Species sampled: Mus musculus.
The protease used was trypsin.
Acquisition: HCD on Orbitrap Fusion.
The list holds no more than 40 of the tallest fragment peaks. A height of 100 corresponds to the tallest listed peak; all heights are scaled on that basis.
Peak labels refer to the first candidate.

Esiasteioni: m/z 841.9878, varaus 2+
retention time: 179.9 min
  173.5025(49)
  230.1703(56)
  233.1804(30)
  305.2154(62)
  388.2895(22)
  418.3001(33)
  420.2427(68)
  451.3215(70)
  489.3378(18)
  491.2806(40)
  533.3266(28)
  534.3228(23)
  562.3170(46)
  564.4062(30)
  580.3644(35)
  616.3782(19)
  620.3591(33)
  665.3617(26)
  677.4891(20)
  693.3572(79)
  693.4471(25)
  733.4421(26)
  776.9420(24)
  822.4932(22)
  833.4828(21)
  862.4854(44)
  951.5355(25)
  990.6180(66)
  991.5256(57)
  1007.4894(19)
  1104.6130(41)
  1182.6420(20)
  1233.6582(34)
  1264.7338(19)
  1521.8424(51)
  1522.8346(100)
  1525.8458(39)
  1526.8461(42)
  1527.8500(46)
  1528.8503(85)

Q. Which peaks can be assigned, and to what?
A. 564.4062 -> y2 +K(tmtpro)L, 677.4891 -> y3 +L, 990.6180 -> y6 +PSE, 491.2806 -> b2 +(tmtpro)-GE, 562.3170 -> b3 +A, 693.3572 -> b4 +M, 534.3228 -> a3, 665.3617 -> a4, 305.2154 -> cleaved tag

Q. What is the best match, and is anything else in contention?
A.
1. (tmtpro)-GEAMPSELK(tmtpro)L | strong

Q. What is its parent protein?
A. Glyoxylate reductase/hydroxypyruvate reductase (Grhpr, Q91Z53), residues 319 to 328.

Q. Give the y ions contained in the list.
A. y2, y3 and y6.

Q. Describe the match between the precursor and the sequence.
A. Error in ppm: +2.4 (calculated m/z 841.9858).

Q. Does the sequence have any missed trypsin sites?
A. The number of missed sites is 1: after K9.